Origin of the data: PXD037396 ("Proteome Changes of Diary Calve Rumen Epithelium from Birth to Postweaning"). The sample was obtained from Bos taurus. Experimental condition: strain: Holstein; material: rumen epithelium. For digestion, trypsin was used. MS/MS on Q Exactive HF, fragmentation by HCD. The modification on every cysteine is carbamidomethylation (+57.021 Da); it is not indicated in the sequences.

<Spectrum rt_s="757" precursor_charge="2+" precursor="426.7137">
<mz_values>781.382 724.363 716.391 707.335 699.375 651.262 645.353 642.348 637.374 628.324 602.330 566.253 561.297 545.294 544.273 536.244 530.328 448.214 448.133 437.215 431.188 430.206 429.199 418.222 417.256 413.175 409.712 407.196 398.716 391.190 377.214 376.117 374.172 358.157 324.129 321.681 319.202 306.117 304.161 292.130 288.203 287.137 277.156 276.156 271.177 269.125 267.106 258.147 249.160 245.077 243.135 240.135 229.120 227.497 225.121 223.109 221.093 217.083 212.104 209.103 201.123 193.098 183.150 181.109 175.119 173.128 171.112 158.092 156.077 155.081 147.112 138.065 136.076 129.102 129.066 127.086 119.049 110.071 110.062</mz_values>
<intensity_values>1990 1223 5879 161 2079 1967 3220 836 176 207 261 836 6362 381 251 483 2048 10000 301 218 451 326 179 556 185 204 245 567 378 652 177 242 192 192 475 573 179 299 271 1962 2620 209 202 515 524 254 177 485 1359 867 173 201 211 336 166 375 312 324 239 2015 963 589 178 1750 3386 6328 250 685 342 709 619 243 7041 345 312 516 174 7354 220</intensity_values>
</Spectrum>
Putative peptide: AGYLGSER
Confidence: 99%
Other contenders: none close
Chemical formula: C36H57N11O13
Cleavages seen: 7 of 7
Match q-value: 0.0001
Source protein: Ezrin (EZR, P31976)
Location: 144-151
Protein's organism: Bos taurus
Neutral mass: 851.413 Da
Fragment ions: b2 (129.066) | immonium Y (136.076) | y1-17 (158.092) | y1 (175.119) | int(LGS-18) (240.135) | int(LGS) (258.147) | y2-17 (287.137) | b3 (292.130) | y2 (304.161) | y3 (391.190) | y4-18 (430.206) | y4-17 (431.188) | y4 (448.214) | y5-17 (544.273) | y5 (561.297) | y6-17 (707.335) | y6 (724.363) | y7 (781.382)
Probably co-isolated: HADLEIR (2+, m/z 427.23): b2 (209.103) | y2 (288.203) | b3 (324.129) | b4 (437.215) | y4 (530.328) | b5 (566.253) | y5 (645.353) | y6 (716.391)